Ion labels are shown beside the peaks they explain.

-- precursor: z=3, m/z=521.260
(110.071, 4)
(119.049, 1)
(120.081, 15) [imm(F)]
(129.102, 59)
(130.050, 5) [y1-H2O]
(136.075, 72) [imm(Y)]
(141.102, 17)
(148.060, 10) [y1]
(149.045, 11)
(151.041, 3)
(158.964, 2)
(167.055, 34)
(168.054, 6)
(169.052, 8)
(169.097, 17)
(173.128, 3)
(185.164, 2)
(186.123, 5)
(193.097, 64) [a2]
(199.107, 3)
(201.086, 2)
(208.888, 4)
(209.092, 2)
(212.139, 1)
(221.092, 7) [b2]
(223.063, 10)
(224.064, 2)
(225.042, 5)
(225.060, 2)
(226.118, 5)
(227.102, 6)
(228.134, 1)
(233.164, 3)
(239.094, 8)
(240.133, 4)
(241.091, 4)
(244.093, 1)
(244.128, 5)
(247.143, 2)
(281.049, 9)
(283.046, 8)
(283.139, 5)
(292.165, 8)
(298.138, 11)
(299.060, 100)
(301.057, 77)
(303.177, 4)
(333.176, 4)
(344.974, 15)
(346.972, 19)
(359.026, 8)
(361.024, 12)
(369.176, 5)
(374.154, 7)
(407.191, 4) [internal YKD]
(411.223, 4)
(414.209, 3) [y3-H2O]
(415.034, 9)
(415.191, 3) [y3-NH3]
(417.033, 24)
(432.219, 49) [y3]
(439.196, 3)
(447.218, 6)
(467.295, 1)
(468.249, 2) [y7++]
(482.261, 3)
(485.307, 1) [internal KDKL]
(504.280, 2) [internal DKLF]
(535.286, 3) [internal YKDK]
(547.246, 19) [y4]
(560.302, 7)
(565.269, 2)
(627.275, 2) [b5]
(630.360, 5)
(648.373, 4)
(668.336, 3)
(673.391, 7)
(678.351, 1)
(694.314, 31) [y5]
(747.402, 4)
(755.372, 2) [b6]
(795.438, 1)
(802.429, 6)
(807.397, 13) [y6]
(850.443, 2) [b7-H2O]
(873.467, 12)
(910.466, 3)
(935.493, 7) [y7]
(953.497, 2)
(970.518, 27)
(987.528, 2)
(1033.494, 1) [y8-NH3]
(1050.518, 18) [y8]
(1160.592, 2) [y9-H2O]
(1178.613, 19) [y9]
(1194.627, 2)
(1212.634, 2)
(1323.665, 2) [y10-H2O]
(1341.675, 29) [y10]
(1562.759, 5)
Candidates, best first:
* GYYKDKLFDQRE, 0.99
Modified residues: none; Elemental formula: C71H104N18O22; Theoretical neutral mass: 1560.7573 Da; Matched intensity: 36%; Bond coverage: 9 of 11; Measured neutral mass: 1560.758 Da

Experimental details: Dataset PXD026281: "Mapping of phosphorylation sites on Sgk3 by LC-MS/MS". The sample under study is from Homo sapiens. The proteins had been digested by Glu-C. The mass spectrometer used for acquisition was Q Exactive. Charge deconvolution was applied to those fragments whose charge was readable.